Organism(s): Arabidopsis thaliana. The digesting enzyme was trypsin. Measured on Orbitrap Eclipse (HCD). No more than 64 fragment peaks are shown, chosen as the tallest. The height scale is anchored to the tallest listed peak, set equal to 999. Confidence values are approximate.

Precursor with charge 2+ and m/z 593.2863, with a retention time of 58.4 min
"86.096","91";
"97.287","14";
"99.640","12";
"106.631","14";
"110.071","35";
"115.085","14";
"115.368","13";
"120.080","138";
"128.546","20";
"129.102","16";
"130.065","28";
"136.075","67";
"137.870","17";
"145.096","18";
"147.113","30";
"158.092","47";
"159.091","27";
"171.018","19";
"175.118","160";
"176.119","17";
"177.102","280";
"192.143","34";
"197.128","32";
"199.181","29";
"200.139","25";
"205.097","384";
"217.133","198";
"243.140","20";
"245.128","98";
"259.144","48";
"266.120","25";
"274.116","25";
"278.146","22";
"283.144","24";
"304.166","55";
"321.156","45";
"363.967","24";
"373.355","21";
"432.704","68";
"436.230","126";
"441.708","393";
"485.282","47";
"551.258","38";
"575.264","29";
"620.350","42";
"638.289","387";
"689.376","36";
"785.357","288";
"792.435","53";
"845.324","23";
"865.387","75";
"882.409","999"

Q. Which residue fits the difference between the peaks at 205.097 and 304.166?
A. The gap equals 99.069 and corresponds to valine (V), which has a residue mass of 99.068.

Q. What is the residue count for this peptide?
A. Its length is 10 residues.

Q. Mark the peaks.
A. 882.41 y(7), 441.71 y(7)²⁺, 638.29 y(5), 205.10 b(2), 785.36 y(6), 177.10 a(2), 217.13 int. PF-CO, 175.12 y(1), 120.08 imm(F), 436.23 y(3), 245.13 int. PF, 865.39 y(7)-NH3, 432.70 y(7)-H2O²⁺, 304.17 b(3), 158.09 y(1)-NH3, 551.26 y(4), 197.13 int. VP, 176.12 y(1) 13C

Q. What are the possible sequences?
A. GFVPFSDNFR 0.99

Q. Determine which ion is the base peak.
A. Assignment for m/z 882.409: y(7), i.e. the last 7 residues (PFSDNFR), charge 1+.

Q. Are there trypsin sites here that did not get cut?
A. The peptide contains none.

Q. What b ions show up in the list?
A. b2 and b3.

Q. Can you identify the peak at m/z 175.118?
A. That peak, m/z 175.118, is y(1): the last residue (R), charge 1+.